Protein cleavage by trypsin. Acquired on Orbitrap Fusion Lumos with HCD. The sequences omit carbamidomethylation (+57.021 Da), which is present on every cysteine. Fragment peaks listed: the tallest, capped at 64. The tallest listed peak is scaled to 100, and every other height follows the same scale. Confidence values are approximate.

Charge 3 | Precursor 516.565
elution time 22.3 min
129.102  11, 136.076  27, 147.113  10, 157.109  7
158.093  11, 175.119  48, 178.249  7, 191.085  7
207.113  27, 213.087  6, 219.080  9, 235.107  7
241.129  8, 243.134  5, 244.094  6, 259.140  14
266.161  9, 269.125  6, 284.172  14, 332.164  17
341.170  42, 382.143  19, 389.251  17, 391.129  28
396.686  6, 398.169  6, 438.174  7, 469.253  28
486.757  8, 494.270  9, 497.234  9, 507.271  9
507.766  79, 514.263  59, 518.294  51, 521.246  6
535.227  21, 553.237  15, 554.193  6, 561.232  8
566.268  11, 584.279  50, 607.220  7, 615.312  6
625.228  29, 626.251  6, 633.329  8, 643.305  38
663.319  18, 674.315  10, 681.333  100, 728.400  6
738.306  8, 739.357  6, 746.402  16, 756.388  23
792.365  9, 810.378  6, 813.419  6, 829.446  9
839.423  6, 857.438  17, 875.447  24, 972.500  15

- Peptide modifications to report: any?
  Yes, it carries oxidation on M3 and deamidation on N10.

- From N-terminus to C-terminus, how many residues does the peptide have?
  The peptide has 15 residues.

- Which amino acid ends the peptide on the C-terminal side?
  K (lysine).

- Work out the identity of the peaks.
  147.113 [y1], 284.172 [y2], 469.253 [y5], 584.279 [y6], 681.333 [y7], 341.170 [y7^2], 810.378 [y8], 235.107 [b2], 382.143 [b3], 625.228 [b6], 738.306 [b7], 129.102 [y1-18], 266.161 [y2-18], 792.365 [y8-18], 396.686 [y8-18^2], 561.232 [b6-64], 607.220 [b6-18], 674.315 [b7-64], 207.113 [a2], 244.094 [internal AGD], 391.129 [internal M[Oxidation]AGD], 398.169 [internal PN[Deamidated]GGA], 535.227 [internal PN[Deamidated]GGAH], 136.076 [imm(Y)]

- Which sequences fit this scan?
  AYM[Oxidation]AGDIEPN[Deamidated]GGAHK
Estimated probability: 0.99

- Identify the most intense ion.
  m/z 681.333: y7, the last 7 residues (PNGGAHK), charge 1+.